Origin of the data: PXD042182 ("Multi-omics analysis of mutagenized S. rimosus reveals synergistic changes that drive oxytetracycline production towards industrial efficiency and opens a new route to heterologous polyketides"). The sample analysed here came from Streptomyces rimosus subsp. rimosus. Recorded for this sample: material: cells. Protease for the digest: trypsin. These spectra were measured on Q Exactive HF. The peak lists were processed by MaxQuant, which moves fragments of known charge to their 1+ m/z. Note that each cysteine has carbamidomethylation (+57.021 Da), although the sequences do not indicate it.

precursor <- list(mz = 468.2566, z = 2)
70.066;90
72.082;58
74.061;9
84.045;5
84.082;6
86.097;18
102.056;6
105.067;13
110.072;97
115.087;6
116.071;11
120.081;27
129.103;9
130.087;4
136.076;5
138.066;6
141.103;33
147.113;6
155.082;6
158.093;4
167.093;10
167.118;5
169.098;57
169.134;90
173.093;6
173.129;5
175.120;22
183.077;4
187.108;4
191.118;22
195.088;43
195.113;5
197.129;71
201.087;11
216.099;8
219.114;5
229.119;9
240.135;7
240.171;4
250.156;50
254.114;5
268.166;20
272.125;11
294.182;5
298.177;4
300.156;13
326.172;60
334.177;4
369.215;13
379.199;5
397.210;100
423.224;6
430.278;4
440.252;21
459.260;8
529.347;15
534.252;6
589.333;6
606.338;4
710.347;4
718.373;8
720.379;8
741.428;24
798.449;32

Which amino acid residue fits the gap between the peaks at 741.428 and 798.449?
Observed difference: 57.021. Matching residue: glycine (G). Residue mass: 57.021.

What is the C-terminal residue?
Arginine, i.e. R.

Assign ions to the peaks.
175.12 y1, 430.28 y4, 529.35 y5, 741.43 y7, 798.45 y8, 195.09 b2, 158.09 y1-NH3, 167.09 a2, 70.07 imm. P, 72.08 imm. V, 86.10 imm. L/I, 110.07 imm. H

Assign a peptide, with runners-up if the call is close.
HGPDVAALR, probability 99%

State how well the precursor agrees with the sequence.
The theoretical m/z is 468.2565, which gives an error of +0.2 ppm.